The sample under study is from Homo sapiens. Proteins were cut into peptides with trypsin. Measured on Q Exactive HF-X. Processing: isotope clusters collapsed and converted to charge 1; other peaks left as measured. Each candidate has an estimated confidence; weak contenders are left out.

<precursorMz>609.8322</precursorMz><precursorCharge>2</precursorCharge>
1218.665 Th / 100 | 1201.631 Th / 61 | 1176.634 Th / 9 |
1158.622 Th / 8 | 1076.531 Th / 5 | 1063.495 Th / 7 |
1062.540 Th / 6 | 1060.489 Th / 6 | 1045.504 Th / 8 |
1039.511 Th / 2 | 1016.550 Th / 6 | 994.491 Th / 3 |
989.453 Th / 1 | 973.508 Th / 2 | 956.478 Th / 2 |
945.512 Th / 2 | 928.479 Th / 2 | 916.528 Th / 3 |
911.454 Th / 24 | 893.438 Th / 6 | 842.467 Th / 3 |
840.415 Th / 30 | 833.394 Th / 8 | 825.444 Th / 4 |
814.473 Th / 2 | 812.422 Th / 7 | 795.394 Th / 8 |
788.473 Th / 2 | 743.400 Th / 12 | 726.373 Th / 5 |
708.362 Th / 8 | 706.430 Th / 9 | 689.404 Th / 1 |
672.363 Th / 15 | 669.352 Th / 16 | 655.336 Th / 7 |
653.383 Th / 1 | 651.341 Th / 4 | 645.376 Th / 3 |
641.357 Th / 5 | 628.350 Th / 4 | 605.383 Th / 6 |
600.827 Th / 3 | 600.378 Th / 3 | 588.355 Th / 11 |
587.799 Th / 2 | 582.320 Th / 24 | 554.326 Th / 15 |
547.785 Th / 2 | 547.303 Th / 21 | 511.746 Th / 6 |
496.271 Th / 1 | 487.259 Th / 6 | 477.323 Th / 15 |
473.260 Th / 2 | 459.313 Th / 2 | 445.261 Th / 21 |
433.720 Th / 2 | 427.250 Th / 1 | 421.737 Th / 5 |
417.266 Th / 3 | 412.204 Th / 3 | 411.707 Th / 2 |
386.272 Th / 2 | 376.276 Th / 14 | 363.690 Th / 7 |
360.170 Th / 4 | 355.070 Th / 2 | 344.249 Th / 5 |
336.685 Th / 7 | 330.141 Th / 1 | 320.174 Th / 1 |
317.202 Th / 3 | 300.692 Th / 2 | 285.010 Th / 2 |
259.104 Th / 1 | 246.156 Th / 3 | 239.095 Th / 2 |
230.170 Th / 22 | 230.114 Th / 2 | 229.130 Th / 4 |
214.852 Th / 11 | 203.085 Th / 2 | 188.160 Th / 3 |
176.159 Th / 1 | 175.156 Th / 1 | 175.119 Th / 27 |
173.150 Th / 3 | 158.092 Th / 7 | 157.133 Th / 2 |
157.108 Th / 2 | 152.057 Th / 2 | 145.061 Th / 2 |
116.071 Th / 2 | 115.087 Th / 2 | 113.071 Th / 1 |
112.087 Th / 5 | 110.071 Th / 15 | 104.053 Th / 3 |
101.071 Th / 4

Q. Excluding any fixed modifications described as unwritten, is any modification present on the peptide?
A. Yes. Modification list: a TMT 6/10/11-plex tag on the N-terminus.

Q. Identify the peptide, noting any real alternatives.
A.
#1 (+229.16)-RGNDAVMAR - confident

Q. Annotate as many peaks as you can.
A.
precursor: 1218.665
y1: 175.119
intact tag: 230.170
y5: 547.303
b4: 672.363
b5: 743.400
y8: 833.394
b5-NH3++: 363.690
b4++: 336.685
b4-NH3: 655.336
y1-NH3: 158.092
b7++: 487.259
b5-NH3: 726.373
b6++: 421.737
imm R-NH3: 112.087
b6-NH3: 825.444
y2-NH3: 229.130
y3-NH3: 360.170
precursor-H2O++: 600.827
y2: 246.156
imm M: 104.053
b6: 842.467
b1: 386.272
b7-NH3: 956.478
a6: 814.473
b7: 973.508
y1-H2O: 157.108
a7: 945.512

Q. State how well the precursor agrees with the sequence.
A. Theoretical m/z 609.8324; mass error -0.3 ppm.

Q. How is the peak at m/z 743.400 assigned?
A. At m/z 743.400 the ion is b5, which denotes the first 5 residues (RGNDA), charge 1+.

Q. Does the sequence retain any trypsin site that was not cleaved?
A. 1 left uncut: after R1.